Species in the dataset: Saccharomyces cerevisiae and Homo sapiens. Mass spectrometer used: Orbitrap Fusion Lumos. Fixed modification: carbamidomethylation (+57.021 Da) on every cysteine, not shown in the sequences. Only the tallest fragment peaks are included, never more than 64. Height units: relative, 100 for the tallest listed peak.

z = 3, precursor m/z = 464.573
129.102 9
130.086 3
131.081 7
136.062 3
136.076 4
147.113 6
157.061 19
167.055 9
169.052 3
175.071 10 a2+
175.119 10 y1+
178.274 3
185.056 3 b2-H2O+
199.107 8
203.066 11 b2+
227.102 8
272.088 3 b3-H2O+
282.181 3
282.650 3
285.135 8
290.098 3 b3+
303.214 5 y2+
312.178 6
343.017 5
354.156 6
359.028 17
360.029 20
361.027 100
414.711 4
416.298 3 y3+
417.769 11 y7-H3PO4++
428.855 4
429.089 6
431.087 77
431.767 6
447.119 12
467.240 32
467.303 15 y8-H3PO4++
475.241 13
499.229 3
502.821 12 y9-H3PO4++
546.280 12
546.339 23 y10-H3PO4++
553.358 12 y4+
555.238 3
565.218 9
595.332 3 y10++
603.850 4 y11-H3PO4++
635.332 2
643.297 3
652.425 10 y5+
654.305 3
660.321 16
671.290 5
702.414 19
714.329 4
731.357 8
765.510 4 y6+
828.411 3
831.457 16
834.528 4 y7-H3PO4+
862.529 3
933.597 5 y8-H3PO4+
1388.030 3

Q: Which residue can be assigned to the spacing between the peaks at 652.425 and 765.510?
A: The gap comes to 113.085. The residue that fits is leucine or isoleucine (L/I), residue mass 113.084.

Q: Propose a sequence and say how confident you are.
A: SDSAVS(ph)IVHLKR (confidence 0.99)

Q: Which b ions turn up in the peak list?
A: b2 and b3.

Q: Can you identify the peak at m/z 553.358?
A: The peak at m/z 553.358 is the ion y4+, which here means the last 4 residues (HLKR), charge 1+.